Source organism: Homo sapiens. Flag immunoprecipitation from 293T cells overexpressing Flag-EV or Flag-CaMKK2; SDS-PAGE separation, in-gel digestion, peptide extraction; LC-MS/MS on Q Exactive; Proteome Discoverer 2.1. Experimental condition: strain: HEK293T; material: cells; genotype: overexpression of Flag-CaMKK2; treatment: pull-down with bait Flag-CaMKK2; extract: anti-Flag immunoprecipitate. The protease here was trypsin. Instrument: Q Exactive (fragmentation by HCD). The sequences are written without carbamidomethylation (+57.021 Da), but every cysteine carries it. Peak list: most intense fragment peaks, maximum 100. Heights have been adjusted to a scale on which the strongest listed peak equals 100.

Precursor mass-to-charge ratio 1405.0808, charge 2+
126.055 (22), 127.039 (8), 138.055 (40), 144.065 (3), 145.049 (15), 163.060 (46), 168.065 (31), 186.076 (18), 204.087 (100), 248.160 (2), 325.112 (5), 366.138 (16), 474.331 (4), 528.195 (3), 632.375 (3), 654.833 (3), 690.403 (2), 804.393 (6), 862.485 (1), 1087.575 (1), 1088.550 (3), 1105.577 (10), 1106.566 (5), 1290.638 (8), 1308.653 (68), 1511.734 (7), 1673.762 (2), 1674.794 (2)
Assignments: [(248.160, "y2"), (474.331, "y4"), (690.403, "y6"), (862.485, "y8"), (138.055, "oxonium HexNAc fragment"), (144.065, "oxonium HexNAc fragment"), (168.065, "oxonium HexNAc-2H2O"), (186.076, "oxonium HexNAc-H2O"), (204.087, "oxonium HexNAc"), (366.138, "oxonium HexHexNAc"), (528.195, "oxonium Hex2HexNAc"), (654.833, "Y1 2+"), (1105.577, "Y0"), (1308.653, "Y1"), (1511.734, "Y2"), (1673.762, "Y3")]
Possible peptides: {"EN(+1702.58)ATTDLLTK as its M+1 isotope": "good"}
PTMs: an N-glycan of composition HexNAc2Hex8 on N2 | Elemental formula: C110H186N14O69 | Bonds covered: 4 of 9 | From protein: Progranulin (GRN, P28799) | Protein's organism: Homo sapiens | Measured neutral mass: 2808.147 Da (M+1 peak)